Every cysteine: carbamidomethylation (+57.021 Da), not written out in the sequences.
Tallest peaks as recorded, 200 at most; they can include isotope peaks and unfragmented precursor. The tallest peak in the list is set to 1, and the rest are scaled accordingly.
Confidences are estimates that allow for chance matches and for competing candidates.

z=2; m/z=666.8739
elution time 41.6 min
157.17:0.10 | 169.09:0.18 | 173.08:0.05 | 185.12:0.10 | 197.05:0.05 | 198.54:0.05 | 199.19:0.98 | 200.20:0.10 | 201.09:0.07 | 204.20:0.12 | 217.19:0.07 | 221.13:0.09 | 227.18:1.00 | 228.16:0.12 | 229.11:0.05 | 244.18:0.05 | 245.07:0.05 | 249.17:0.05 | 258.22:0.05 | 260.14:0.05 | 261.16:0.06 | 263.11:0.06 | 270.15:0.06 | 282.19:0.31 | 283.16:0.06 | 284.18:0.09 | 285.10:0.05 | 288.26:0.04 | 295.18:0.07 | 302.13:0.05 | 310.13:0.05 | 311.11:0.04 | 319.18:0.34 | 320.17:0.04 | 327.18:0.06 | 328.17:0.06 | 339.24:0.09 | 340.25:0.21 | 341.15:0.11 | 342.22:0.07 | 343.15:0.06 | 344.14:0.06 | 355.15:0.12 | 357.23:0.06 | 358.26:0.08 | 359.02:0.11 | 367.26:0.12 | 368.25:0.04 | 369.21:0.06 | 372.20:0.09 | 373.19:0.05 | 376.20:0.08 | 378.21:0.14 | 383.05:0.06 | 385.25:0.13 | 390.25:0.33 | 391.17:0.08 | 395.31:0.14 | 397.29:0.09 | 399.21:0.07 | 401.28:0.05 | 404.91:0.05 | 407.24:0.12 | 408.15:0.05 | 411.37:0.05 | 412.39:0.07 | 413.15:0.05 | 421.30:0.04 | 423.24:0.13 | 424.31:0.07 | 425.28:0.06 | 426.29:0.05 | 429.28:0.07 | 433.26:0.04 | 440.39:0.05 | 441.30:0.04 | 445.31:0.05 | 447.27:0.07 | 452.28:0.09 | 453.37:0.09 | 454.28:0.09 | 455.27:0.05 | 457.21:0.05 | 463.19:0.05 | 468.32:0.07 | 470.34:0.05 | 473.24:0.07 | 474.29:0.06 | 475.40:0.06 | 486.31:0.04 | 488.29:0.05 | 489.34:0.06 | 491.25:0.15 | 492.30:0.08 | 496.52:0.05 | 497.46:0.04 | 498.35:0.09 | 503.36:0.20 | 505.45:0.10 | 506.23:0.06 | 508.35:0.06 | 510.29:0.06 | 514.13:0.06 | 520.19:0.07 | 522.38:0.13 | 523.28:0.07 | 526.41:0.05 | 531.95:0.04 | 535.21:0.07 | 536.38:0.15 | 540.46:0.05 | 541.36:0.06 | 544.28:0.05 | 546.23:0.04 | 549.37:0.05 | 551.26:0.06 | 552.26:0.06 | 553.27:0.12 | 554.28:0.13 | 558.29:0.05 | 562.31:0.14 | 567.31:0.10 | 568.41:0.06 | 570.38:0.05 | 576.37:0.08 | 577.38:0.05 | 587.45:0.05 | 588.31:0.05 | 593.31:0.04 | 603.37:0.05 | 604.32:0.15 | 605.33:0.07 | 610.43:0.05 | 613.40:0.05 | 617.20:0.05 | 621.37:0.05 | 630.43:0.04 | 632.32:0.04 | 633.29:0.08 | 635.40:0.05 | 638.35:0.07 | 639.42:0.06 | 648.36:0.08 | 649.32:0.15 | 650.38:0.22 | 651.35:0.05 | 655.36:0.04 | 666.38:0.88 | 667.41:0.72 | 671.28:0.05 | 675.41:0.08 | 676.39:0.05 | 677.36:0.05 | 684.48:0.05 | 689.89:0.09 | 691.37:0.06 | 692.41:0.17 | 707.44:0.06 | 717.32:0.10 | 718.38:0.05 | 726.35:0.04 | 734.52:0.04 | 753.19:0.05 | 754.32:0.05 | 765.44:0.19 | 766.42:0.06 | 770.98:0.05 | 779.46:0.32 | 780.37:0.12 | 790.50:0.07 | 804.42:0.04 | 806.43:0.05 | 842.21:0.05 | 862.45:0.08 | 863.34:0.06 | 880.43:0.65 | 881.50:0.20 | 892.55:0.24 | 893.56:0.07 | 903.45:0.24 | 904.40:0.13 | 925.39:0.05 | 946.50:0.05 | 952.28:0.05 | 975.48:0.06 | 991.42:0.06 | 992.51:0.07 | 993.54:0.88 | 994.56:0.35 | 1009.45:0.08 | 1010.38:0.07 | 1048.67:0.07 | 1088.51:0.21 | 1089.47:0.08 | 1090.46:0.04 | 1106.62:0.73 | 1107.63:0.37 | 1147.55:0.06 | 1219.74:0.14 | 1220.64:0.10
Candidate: ILIIDDFLAN[Deamidated]GK (98%)
Elemental formula: C62H101N13O19
Theoretical neutral mass: 1331.7337 Da
Precursor mass error: -0.3 ppm
Share of listed intensity explained: 35%
Backbone bonds with an ion: 10 of 11
Observed mass: 1331.733 Da
Order not shown by the fragments: G11-K12
Assignments:
y2 204.20
y3 319.18
y4 390.25
y5 503.36
y6 650.38
y7 765.44
y8 880.43
y9 993.54
y10 1106.62
y11 1219.74
b2 227.18
b3 340.25
b4 453.37
y3-NH3 302.13
y4-H2O 372.20
y5-NH3 486.31
y8-H2O 862.45
y9-H2O 975.48
a2 199.19
a5 540.46
y4 13C 391.17
y6 13C 651.35
y7 13C 766.42
y8 13C 881.50
y9 13C 994.56
y10 13C 1107.63
y11 13C 1220.64

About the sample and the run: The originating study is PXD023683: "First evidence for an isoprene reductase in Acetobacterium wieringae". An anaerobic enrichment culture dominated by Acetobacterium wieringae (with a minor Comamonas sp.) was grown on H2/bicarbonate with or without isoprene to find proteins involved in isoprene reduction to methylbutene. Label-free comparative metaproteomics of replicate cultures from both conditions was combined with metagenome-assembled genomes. Recorded for this sample: organism: enrichment culture (Acetobacterium wieringae and Comamonas sp.); material: cells; medium: H2/bicarbonate minimal medium; treatment: isoprene; time: 10 days. The protein sample was treated with trypsin for digestion. Instrument = Orbitrap Fusion Lumos; fragmentation = HCD. Expect fragment mass errors of up to 0.5 m/z.